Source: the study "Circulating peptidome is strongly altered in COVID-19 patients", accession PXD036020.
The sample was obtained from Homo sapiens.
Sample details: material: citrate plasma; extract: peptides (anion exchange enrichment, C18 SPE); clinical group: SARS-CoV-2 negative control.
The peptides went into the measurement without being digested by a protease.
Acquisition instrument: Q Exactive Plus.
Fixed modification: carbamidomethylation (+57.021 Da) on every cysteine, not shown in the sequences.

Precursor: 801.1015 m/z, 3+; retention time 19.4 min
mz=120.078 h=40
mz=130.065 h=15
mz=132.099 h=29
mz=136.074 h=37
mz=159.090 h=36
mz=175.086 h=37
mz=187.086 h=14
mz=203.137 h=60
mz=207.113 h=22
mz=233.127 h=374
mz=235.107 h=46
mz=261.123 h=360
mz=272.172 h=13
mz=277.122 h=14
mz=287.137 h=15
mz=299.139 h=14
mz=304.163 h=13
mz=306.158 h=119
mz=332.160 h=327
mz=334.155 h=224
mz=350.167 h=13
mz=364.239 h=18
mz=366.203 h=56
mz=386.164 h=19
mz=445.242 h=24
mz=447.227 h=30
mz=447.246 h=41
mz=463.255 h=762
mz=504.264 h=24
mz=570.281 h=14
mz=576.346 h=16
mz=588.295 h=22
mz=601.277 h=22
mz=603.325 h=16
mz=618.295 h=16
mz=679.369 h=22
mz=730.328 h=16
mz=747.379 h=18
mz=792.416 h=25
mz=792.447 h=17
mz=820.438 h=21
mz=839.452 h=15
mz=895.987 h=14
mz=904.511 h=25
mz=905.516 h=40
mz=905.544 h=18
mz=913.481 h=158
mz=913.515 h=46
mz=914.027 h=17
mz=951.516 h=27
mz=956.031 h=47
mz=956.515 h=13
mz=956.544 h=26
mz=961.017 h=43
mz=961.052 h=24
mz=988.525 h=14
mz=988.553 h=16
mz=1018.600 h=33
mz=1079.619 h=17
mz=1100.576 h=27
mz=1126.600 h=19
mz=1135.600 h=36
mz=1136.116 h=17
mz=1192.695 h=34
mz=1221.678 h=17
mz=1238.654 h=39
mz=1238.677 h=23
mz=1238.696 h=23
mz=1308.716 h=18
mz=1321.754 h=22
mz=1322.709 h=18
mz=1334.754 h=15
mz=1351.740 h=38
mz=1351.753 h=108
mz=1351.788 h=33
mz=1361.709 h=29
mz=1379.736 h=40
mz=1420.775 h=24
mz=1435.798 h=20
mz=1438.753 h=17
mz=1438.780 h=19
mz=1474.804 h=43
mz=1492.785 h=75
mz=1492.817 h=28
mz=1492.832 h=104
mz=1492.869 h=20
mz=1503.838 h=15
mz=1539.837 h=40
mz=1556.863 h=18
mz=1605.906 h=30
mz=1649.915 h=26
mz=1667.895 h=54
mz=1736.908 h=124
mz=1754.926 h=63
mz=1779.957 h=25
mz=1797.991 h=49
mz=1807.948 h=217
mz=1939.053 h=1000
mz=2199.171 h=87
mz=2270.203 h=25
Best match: FWLGNEKIHLISTQSAIPYAL (confidence 99%)
Modified residues: none; Chemical formula: C114H173N27O30; Calculated mass: 2400.2842 Da; Precursor error: -0.6 ppm; Intensity explained: 75%; Cleavages seen: 16 of 20; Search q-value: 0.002; Precursor neutral mass: 2400.283 Da; Residues whose order the peaks leave open: F1-W2, E6-I8, H9-L10
Labelled peaks: 203.137 = y2+; 366.203 = y3+; 463.255 = y4+; 576.346 = y5+; 334.155 = b2+; 447.246 = b3+; 504.264 = b4+; 618.295 = b5+; 988.525 = b8+; 1238.677 = b10+; 1351.753 = b11+; 1438.780 = b12+; 1539.837 = b13+; 1667.895 = b14+; 1754.926 = b15+; 913.481 = b16++; 1939.053 = b17+; 2199.171 = b19+; 2270.203 = b20+; 1135.600 = b20++; 445.242 = y4-H2O+; 601.277 = b5-NH3+; 730.328 = b6-NH3+; 1420.775 = b12-H2O+; 1736.908 = b15-H2O+; 1807.948 = b16-H2O+; 961.017 = b17-H2O++; 1126.600 = b20-H2O++; 306.158 = a2+; 207.113 = int(YA-CO); 233.127 = int(PY-CO); 235.107 = int(YA); 261.123 = int(PY); 287.137 = int(QSA); 332.160 = int(PYA); 120.078 = immonium F; 136.074 = immonium Y; 159.090 = immonium W